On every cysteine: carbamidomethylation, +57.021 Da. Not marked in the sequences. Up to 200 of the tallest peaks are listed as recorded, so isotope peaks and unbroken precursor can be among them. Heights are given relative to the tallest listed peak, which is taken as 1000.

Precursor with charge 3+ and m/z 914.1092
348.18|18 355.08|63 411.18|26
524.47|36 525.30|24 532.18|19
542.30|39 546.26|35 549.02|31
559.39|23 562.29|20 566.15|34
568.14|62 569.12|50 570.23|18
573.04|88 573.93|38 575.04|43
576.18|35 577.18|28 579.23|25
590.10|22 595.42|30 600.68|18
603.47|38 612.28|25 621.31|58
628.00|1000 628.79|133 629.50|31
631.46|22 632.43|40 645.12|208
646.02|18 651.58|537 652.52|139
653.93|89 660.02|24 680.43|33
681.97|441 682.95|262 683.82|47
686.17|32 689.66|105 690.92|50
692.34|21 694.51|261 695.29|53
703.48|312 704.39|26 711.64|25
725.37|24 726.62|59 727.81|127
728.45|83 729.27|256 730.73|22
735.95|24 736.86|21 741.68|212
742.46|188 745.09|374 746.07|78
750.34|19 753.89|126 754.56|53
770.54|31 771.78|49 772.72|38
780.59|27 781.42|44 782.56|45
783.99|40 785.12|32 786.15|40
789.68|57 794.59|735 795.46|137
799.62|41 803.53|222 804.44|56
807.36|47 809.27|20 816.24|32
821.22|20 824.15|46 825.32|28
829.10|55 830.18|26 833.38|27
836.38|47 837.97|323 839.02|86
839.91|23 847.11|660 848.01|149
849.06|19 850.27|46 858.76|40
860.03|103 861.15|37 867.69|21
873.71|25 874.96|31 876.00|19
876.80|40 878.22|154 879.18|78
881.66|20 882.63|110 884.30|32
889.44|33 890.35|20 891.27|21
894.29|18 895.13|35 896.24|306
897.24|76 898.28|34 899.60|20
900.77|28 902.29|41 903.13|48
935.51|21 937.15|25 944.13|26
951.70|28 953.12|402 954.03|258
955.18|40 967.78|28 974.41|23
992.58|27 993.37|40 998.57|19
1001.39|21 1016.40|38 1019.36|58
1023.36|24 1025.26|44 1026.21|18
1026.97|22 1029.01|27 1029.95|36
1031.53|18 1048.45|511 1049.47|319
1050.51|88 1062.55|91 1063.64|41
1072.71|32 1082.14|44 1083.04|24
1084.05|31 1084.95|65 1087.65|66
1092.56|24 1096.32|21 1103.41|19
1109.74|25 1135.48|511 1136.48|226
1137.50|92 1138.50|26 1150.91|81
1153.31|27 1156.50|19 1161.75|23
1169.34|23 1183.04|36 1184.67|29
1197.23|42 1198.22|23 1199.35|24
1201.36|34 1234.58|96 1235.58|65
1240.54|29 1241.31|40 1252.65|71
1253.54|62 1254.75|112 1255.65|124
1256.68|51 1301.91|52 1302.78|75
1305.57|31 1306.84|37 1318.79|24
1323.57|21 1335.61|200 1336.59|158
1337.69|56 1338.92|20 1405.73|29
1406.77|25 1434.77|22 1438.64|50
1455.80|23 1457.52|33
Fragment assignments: 579.23 is y6; 692.34 is y7 +L; 836.38 is y9 +GS; 1048.45 is y11 +PD; 1135.48 is y12 +S; 1234.58 is y13 +V; 1335.61 is y14 +T; 1434.77 is y15 +V; 1150.91 is y23(2+); 653.93 is b12(2+); 1405.73 is b13 +V; 703.48 is b13(2+); 753.89 is b14(2+) +T; 803.53 is b15(2+) +V; 847.11 is b16(2+) +S; 953.12 is b18(2+) +PD; 694.51 is b13-H2O(2+); 745.09 is b14-H2O(2+); 794.59 is b15-H2O(2+) or y24-H2O(3+); 837.97 is b16-H2O(2+) or y25(3+); 1049.47 is y11 13C; 1136.48 is y12 13C; 1235.58 is y13 13C; 1336.59 is y14 13C; 1406.77 is b13 13C
Ranking:
1) NNLVGHHGYVNTVTVSPDGSLCASGGK - confident, 99%
Formula: C115H182N36O40S; Intensity explained: 35%; Protein match: Small ribosomal subunit protein RACK1 (GBLP, P25387); Protein's organism: Chlamydomonas reinhardtii; Observed mass: 2739.306 Da

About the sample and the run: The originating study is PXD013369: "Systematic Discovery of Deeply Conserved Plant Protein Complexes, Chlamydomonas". Sample species: Chlamydomonas reinhardtii. The sample: run type: fraction series; strain: UTEX 2337 (cell wall-less); material: whole cells; extract: nuclear extract (CelLytic PN kit); method: size exclusion fractionation (BioSep-SEC-s4000), Orbitrap Fusion; fraction: 14. The peptides come from proteins digested with trypsin. Fragment masses are of low resolution, good to about 0.5 m/z.